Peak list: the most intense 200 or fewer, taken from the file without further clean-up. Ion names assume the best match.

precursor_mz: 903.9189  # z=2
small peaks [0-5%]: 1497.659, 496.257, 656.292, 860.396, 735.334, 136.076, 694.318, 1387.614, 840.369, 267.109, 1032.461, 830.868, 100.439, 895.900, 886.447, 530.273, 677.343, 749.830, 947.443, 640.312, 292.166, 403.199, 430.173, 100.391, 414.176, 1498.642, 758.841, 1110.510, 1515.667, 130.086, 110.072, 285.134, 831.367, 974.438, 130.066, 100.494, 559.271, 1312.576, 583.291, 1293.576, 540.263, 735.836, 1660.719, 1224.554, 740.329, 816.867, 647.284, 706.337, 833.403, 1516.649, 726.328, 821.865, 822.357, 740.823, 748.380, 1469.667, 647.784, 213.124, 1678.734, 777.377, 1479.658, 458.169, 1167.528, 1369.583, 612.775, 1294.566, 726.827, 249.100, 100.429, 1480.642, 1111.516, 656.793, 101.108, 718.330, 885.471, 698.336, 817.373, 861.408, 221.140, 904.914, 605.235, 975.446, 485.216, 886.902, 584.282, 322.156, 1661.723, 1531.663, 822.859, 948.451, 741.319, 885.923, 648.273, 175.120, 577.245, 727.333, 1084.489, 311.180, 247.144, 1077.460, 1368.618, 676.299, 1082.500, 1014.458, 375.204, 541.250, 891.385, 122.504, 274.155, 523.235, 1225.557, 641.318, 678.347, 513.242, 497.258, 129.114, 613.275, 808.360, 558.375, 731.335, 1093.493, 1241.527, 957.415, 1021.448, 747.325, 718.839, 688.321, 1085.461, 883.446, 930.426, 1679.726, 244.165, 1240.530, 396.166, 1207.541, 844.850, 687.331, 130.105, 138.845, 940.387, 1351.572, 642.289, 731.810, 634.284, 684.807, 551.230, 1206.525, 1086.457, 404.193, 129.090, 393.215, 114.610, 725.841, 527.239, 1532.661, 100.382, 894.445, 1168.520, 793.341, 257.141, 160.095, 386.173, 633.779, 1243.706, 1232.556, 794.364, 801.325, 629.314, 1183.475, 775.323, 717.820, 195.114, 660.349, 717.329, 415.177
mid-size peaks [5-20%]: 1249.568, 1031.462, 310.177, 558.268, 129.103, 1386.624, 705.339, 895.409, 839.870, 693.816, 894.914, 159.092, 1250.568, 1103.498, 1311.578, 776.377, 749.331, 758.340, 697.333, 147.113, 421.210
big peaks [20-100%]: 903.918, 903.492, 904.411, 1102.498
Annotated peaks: y1 +K (147.113), y2 +Y (310.177), y3 +W (496.257), y4 +S (583.291), y5 +G (640.312), y6 +G (697.333), y7 +Y (860.396), y8 +N (974.438), y9 +G (1031.462), y10 +A (1102.498), y11 +F (1249.568), y12 +H (1386.624), y12^2+ (693.816), y13 +E (1515.667), y13^2+ (758.340), y14 +Y (1678.734), y14^2+ (839.870), b2 +KY (292.166), b3 +E (421.210), b4 +H (558.268), b5 +F (705.339), b6 +A (776.377), b7 +G (833.403), b8 +N (947.443), b9 +Y (1110.510), b10 +G (1167.528), b11 +G (1224.554), b11^2+ (612.775), b12 +S (1311.578), b12^2+ (656.292), b13 +W (1497.659), b13^2+ (749.331), b14 +Y (1660.719), b14^2+ (830.868), y1-18 (129.103), y1-17 (130.086), y8-17 (957.415), y10-18 (1084.489), y10-17 (1085.461), y12-18 (1368.618), y12-18^2+ (684.807), y13-17 (1498.642), b2-18 (274.155), b3-18 (403.199), b4-18 (540.263), b5-18 (687.331), b11-18 (1206.525), b12-18 (1293.576), b12-18^2+ (647.284), b13-18 (1479.658), b13-17 (1480.642), b13-18^2+ (740.329), b14-18^2+ (821.865), a1 (101.108), a3 (393.215), a4 (530.273), a5 (677.343), a6 (748.380), a13 (1469.667), precursor-18^2+ (894.914), precursor^2+ (903.918), int. EH-18 (249.100), int. HF-28 (257.141), int. EH (267.109), int. HF (285.134), int. EHF-18 (396.166), int. EHF (414.176), int. YEH (430.173), int. EHFA (485.216), int. YEHF (577.245), imm H (110.072), imm Y (136.076), imm W (159.092), imm W isotope (160.095), y2 isotope (311.180), int. EHF isotope (415.177), y3 isotope (497.258), b4 isotope (559.271), b11^2+ isotope (613.275), y5 isotope (641.318), b12-18^2+ isotope (647.784), b12^2+ isotope (656.793), a5 isotope (678.347), y12^2+ isotope (694.318), y6 isotope (698.336), b5 isotope (706.337), b13^2+ isotope (749.830), y13^2+ isotope (758.841), b6 isotope (777.377), b14^2+ isotope (831.367), y14^2+ isotope (840.369), precursor-18^2+ isotope (895.409), b8 isotope (948.451), y8 isotope (975.446), y9 isotope (1032.461), y10-17 isotope (1086.457), y10 isotope (1103.498), b9 isotope (1111.516), b11 isotope (1225.557), y11 isotope (1250.568), b12 isotope (1312.576), b14 isotope (1661.723), y14 isotope (1679.726)
Call: KYEHFAGNYGGSWYK
How sure: secure, 99%
Not ruled out: none in contention
Modifications: none; Elemental formula: C86H111N21O23; Calculated mass: 1805.8162 Da; Mass error: +3.9 ppm; Share of listed intensity explained: 63%; Cleavages seen: 14 of 14

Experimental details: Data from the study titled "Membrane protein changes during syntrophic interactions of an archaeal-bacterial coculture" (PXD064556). The study's record names Nitratidesulfovibrio vulgaris str. Hildenborough and Methanococcus maripaludis S2. Sample conditions: treatment: monoculture; material: whole cells; medium: CCMA medium, anaerobic, 37 °C; time: stationary phase. The digest was prepared with trypsin. Data were collected with HCD fragmentation on Orbitrap Exploris 480.